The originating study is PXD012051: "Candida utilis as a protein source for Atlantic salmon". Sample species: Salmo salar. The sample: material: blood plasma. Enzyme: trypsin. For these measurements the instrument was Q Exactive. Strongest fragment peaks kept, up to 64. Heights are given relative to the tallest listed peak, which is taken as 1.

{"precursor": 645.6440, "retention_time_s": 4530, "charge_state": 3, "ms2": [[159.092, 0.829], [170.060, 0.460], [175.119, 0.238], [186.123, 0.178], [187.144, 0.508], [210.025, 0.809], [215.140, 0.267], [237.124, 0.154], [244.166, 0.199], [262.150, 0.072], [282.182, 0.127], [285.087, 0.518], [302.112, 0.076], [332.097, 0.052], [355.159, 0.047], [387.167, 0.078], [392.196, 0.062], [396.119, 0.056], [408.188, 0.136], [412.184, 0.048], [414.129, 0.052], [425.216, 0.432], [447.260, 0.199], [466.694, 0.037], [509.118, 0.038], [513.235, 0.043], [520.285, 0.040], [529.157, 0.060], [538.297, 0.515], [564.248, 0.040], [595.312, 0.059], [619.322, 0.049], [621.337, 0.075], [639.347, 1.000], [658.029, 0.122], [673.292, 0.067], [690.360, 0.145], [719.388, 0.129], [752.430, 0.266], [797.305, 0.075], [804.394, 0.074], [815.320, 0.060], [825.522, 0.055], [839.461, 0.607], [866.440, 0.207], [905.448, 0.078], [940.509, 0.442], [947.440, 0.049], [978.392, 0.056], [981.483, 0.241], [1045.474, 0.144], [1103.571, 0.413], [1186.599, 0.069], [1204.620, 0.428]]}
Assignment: WDEDGKTYTSLTLYSR, probability 99%
Modifications: none
Elemental formula: C86H127N21O30
Protein's organism: Salmo salar
Peaks accounted for:
639.347 y5
159.092 immonium W
839.461 y7
538.297 y4
187.144 LT-CO internal
940.509 y8
425.216 y3
1204.620 y10
1103.571 y9
215.140 LT internal
752.430 y6
175.119 y1
186.123 GK internal
408.188 y3-NH3
302.112 b2
621.337 y5-H2O
262.150 y2
1186.599 y10-H2O
815.320 b7-NH3
978.392 b8-NH3
520.285 y4-H2O